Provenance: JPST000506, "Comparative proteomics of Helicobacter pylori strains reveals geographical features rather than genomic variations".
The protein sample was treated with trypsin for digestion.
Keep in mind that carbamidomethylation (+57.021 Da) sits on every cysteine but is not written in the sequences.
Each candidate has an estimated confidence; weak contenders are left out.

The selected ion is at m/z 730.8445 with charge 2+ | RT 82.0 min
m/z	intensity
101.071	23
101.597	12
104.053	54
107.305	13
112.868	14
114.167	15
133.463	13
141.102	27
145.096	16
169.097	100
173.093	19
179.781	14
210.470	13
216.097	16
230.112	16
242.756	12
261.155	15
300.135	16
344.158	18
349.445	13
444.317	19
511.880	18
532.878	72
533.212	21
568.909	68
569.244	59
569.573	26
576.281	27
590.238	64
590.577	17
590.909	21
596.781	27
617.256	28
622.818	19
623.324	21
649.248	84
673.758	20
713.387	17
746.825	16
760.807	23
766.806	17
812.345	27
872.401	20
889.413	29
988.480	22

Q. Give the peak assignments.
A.
* 261.155 = y2 +NK
* 576.281 = y5 +PM[+15.9949]A
* 889.413 = y8 +QAN
* 988.480 = y9 +V
* 216.097 = b2 +NT
* 344.158 = b3 +Q
* 872.401 = y8-NH3
* 101.071 = imm. Q
* 104.053 = imm. M

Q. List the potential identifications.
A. NTQEVQANPM[+15.9949]ANK
How sure: high, 99%
Competing matches: none

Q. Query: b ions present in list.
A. b2 and b3.

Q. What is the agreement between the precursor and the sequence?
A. Calculated m/z: 730.8435; error: +1.3 ppm.

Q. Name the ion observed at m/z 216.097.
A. What appears at m/z 216.097 is b2, namely the first 2 residues (NT), charge 1+.